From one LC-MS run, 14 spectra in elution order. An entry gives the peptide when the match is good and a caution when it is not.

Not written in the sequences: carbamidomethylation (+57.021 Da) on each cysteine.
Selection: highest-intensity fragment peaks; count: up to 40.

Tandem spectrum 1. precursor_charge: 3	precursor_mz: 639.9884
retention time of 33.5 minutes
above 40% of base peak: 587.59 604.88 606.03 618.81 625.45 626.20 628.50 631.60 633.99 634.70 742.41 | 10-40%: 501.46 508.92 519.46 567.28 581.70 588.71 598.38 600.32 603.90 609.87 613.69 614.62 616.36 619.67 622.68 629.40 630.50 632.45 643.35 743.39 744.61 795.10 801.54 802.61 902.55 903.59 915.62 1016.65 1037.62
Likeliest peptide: (carb)-DRVNDVCTNGQDLIKK (confidence 80%); alternatively other (confidence 20%)
Assigned peaks: 501.46 [y4] | 508.92 [y9^2+] | 587.59 [y15^3+ or b10^2+] | 616.36 [y5] | 633.99 [prec-H2O^3+] | 643.35 [b5] | 742.41 [b6] | 743.39 [b6 isotope] | 744.61 [y6] | 801.54 [y7] | 902.55 [b7] | 903.59 [b7 isotope] | 915.62 [y8] | 1016.65 [y9]

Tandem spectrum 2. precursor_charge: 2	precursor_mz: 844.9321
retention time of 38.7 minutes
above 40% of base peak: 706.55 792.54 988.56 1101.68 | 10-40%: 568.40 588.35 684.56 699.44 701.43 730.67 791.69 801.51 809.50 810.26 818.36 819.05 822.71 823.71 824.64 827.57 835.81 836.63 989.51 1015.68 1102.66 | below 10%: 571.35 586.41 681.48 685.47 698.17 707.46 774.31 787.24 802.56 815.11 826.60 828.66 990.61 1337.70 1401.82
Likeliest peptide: YNPNVLPVQCTGK(carb)R (confidence 35%); alternatively other (confidence 65%)
Assigned peaks: 571.35 [b5-NH3] | 588.35 [b5] | 701.43 [b6] | 706.55 [y12^2+] | 774.31 [y6-H2O] | 792.54 [y6] | 835.81 [prec-H2O^2+] | 988.56 [y8] | 989.51 [y8 isotope] | 1101.68 [y9] | 1102.66 [y9 isotope]

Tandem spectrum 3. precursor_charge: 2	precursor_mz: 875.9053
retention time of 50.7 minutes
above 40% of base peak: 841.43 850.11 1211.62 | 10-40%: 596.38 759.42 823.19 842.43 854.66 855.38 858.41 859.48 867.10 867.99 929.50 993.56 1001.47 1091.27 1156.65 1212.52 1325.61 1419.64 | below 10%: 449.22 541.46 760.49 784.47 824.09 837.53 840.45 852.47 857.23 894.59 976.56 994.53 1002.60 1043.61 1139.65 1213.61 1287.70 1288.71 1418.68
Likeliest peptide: (carb)-SAYSGLQSSSYLMSAR (confidence 35%); alternatively other (confidence 65%)
Assigned peaks: 837.53 [b8] | 867.10 [prec-H2O^2+] | 993.56 [b10-H2O] | 1001.47 [y9] | 1002.60 [y9 isotope] | 1156.65 [b11-H2O] | 1287.70 [b12] | 1288.71 [b12 isotope] | 1418.68 [b13]

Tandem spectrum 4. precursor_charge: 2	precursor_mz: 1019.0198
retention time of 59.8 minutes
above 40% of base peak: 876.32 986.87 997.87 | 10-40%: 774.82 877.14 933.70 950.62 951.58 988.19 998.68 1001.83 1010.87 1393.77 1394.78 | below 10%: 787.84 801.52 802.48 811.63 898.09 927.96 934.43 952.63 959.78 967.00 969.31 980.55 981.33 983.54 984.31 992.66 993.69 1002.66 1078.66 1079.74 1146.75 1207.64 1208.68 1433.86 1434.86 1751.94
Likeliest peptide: (carb)-GSVPLFWEQPGLQVGSHR (confidence 35%); alternatively other (confidence 65%)
Assigned peaks: 876.32 [y15^2+] | 950.62 [y9] | 951.58 [y9 isotope] | 969.31 [y17^2+] | 1078.66 [y10] | 1079.74 [y10 isotope] | 1207.64 [y11] | 1208.68 [y11 isotope] | 1393.77 [y12] | 1394.78 [y12 isotope]

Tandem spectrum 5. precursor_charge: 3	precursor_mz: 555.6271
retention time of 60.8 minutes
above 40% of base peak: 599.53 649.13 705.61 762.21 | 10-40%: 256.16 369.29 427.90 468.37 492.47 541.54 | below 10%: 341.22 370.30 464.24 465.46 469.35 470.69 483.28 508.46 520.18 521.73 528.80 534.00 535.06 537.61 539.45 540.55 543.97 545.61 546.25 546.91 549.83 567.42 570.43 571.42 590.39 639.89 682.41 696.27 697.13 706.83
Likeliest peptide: (carb)-VLLVVDEPHTDWAK (confidence 85%); alternatively other (confidence 15%)
Explained intensity: 76%; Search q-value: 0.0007
Assigned peaks: 256.16 [b2] | 341.22 [a3] | 369.29 [b3] | 370.30 [b3 isotope] | 427.90 [y7^2+] | 468.37 [b4] | 469.35 [b4 isotope] | 492.47 [y8^2+] | 539.45 [a5] | 567.42 [b5] | 599.53 [y10^2+] | 649.13 [y11^2+] | 682.41 [b6] | 705.61 [y12^2+] | 762.21 [y13^2+]

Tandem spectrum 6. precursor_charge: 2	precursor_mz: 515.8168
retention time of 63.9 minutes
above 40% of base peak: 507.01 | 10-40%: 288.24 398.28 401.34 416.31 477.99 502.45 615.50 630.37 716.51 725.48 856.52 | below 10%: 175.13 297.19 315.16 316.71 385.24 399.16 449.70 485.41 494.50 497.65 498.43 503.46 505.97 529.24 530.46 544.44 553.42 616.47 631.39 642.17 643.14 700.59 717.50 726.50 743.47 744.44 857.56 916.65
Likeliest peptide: (carb)-ASLTLTLLR (confidence 90%)
Explained intensity: 83%; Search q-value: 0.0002
Assigned peaks: 175.13 [y1] | 288.24 [y2] | 297.19 [b3-H2O] | 315.16 [b3] | 398.28 [b4-H2O] | 399.16 [b4-H2O isotope] | 401.34 [y3] | 416.31 [b4] | 485.41 [y4-NH3] | 502.45 [y4] | 503.46 [y4 isotope] | 507.01 [prec-H2O^2+] | 529.24 [b5] | 615.50 [y5] | 616.47 [y5 isotope] | 630.37 [b6] | 631.39 [b6 isotope] | 716.51 [y6] | 717.50 [y6 isotope] | 725.48 [b7-H2O] | 726.50 [b7-H2O isotope] | 743.47 [b7] | 744.44 [b7 isotope] | 856.52 [b8] | 857.56 [b8 isotope] | 916.65 [y8]

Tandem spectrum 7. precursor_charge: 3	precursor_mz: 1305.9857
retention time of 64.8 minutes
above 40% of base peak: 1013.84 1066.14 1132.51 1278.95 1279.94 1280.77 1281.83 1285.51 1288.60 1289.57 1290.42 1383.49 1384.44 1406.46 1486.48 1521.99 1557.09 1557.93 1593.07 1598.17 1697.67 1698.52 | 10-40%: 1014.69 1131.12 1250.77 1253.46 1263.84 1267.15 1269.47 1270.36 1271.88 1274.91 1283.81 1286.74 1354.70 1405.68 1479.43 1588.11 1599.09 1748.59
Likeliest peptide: FLCTPLAAACPSGAEQ(deam)GDAAGERAELLLLQSTAEQLR (confidence 25%); alternatively DGLDRTELLPLSPLSPTM(ox)EEEPLIIFLSGDEDTEK (confidence 10%); alternatively FLCTPLAAACPSGAEQGDAAGERAELLLLQ(deam)STAEQLR (confidence 5%); alternatively other (confidence 60%)
Assigned peaks, assuming the first: 1132.51 [y33^3+] | 1271.88 [y11] | 1285.51 [y24^2+] | 1406.46 [y27^2+] | 1486.48 [y28^2+] | 1521.99 [y29^2+] | 1557.09 [b30^2+ or y30^2+] | 1593.07 [y31^2+] | 1697.67 [y33^2+] | 1748.59 [y34^2+]

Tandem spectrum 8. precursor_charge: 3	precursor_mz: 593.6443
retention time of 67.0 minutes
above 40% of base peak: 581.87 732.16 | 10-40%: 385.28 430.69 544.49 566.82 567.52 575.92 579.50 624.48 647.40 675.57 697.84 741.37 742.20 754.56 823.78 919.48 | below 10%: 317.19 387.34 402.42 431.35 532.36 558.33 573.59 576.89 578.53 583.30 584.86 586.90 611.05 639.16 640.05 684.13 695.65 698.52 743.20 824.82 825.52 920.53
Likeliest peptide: (carb)-SSVLENFVGRDFLPR (confidence 85%); alternatively other (confidence 15%)
Explained intensity: 43%; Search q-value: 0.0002
Assigned peaks: 317.19 [b3] | 385.28 [y3] | 430.69 [y7^2+] | 532.36 [y4] | 566.82 [b10^2+] | 611.05 [y10^2+] | 624.48 [b11^2+] | 647.40 [y5] | 675.57 [y11^2+] | 697.84 [b12^2+] | 732.16 [y12^2+] | 754.56 [b13^2+] | 919.48 [b8] | 920.53 [b8 isotope]

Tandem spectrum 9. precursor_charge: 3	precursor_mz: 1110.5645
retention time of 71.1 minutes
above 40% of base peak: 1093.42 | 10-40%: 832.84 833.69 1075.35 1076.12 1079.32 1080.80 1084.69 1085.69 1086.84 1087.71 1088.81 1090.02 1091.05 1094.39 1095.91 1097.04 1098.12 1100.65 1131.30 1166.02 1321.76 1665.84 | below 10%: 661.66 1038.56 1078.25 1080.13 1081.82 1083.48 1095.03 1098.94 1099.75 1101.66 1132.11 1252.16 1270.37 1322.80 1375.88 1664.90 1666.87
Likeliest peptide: unassigned

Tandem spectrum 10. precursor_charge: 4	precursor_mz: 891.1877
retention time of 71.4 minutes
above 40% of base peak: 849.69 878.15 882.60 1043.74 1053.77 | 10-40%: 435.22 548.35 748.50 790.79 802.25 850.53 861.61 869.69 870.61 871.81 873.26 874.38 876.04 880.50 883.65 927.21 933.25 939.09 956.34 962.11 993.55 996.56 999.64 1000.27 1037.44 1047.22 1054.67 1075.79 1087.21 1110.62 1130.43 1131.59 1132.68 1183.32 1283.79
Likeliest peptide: (carb)-KLADQCTGLQGFLVFHSFGGGTGSGFTSLLMER (confidence 40%); alternatively other (confidence 60%)
Assigned peaks: 435.22 [y3] | 548.35 [y4] | 748.50 [y6] | 802.25 [y23^3+ or b23-H2O^3+] | 849.69 [y7] | 850.53 [y7 isotope] | 861.61 [b15^2+] | 882.60 [y25^3+] | 939.09 [b27^3+] | 996.56 [y8] | 1047.22 [b18^2+] | 1053.77 [y9] | 1054.67 [y9 isotope] | 1075.79 [b19^2+] | 1087.21 [b31^3+] | 1183.32 [b22^2+] | 1283.79 [b25^2+]

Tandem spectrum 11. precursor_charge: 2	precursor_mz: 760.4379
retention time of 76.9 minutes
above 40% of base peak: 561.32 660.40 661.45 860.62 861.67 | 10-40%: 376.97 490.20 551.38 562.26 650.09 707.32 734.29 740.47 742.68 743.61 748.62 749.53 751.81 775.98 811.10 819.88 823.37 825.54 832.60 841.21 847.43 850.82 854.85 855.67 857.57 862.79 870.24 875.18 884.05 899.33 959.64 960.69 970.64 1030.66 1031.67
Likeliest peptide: (carb)-WFLAVPLVSLGFK (confidence 90%)
Explained intensity: 47%; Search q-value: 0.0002
Assigned peaks: 490.20 [b3] | 551.38 [y5] | 561.32 [b4] | 562.26 [b4 isotope] | 660.40 [b5] | 860.62 [y8] | 861.67 [y8 isotope] | 959.64 [y9] | 1030.66 [y10]

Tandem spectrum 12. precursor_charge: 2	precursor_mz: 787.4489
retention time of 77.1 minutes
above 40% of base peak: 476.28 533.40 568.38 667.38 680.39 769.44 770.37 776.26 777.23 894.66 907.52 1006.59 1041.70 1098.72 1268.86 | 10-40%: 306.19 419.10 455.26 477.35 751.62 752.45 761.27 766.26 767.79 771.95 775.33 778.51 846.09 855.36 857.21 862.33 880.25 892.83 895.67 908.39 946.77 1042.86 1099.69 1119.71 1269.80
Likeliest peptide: (carb)-VQAILVNIFGGIMR (confidence 90%)
Explained intensity: 58%; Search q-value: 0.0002
Assigned peaks: 306.19 [y2] | 419.10 [y3] | 455.26 [b4] | 476.28 [y4] | 477.35 [y4 isotope] | 533.40 [y5] | 568.38 [b5] | 667.38 [b6] | 680.39 [y6] | 778.51 [prec-H2O^2+] | 894.66 [b8] | 895.67 [b8 isotope] | 907.52 [y8] | 1006.59 [y9] | 1041.70 [b9] | 1042.86 [b9 isotope] | 1098.72 [b10] | 1099.69 [b10 isotope] | 1119.71 [y10] | 1268.86 [b12] | 1269.80 [b12 isotope]

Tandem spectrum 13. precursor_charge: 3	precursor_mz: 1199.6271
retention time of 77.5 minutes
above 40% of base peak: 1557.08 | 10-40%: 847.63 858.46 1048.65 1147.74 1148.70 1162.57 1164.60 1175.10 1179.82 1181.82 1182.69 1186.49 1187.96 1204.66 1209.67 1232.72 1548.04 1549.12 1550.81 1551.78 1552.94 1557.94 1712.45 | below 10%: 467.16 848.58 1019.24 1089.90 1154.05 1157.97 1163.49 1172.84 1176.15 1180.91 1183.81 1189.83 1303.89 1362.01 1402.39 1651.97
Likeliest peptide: (carb)-IQSIPLVIGQFLEAVDQNTAIVGSTTGSNYYVR (confidence 35%); alternatively other (confidence 65%)
Assigned peaks: 858.46 [y7] | 1147.74 [b21^2+ or y10] | 1179.82 [y22^2+] | 1204.66 [y11] | 1402.39 [y26^2+] | 1548.04 [y29-H2O^2+] | 1557.08 [y29^2+] | 1651.97 [b15]

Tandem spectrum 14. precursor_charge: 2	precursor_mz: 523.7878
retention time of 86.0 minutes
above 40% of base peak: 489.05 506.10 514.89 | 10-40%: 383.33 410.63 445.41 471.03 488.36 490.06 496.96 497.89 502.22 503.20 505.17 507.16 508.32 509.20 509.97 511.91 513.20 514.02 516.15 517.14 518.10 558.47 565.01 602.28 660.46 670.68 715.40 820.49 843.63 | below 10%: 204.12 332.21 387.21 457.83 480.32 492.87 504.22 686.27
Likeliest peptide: (carb)-CATILLQGK (confidence 90%)
Explained intensity: 36%; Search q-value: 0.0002
Assigned peaks: 204.12 [b1 or y2] | 332.21 [y3] | 445.41 [y4] | 489.05 [b4] | 490.06 [b4 isotope] | 514.89 [prec-H2O^2+] | 558.47 [y5] | 602.28 [b5] | 715.40 [b6] | 843.63 [y8 or b7]

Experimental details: Sample source (organism): Mus musculus. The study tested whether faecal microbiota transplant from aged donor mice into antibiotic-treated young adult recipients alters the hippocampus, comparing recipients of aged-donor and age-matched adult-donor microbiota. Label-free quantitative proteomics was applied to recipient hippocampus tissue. The proteins had been digested by trypsin. Instrument: Orbitrap Fusion ETD, CID. Fragment masses are of low resolution, good to about 0.5 m/z.